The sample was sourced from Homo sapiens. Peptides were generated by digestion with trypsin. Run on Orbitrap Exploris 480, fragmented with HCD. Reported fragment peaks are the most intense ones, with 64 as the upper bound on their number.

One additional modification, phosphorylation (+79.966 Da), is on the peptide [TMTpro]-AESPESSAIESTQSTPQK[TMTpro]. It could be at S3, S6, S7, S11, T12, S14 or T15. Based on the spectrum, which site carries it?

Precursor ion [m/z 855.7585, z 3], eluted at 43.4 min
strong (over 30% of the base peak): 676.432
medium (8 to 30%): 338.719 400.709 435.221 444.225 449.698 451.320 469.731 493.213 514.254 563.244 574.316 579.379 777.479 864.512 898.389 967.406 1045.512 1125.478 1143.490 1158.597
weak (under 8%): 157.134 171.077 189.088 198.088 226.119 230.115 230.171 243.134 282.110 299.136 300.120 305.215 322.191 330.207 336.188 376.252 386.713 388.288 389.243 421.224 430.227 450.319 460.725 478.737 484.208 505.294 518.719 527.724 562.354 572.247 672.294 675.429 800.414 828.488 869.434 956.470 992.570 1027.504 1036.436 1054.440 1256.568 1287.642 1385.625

Ion evidence (b(3)+ at 672.294 and b(5)+ at 898.389) fits S3, not S6. The signal assigned to b(3)+ at 672.294 and b(5)+ at 898.389 is compatible with S3 and not with S7. The ion evidence from b(5)+ at 898.389, b(8)+ at 1143.490 and b(9)+ at 1256.568 matches a modified S3 and not a modification on S11. The modification is on S3: [TMTpro]-AES[Phospho]PESSAIESTQSTPQK[TMTpro].

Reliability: 99%
Peak assignments: y(1)+ 451.32, y(2)+ 579.38, y(3)+ 676.43, y(3)++ 338.72, y(4)+ 777.48, y(4)++ 389.24, y(5)+ 864.51, y(6)+ 992.57, b(1)+ 376.25, b(2)+ 505.29, b(3)+ 672.29, b(5)+ 898.39, b(8)+ 1143.49, b(9)+ 1256.57, b(10)+ 1385.63, y(2)-NH3+ 562.35, y(3)-NH3++ 330.21, b(3)-H3PO4+ 574.32, b(5)-H3PO4+ 800.41, b(6)-H2O+ 967.41, b(7)-H2O+ 1054.44, b(8)-H3PO4+ 1045.51, b(8)-H2O+ 1125.48, b(9)-H3PO4+ 1158.60, b(10)-H3PO4+ 1287.64, internal ST-H2O 171.08, internal ST 189.09, internal PQ 226.12, internal TQ 230.12, internal IE 243.13, whole tag 305.22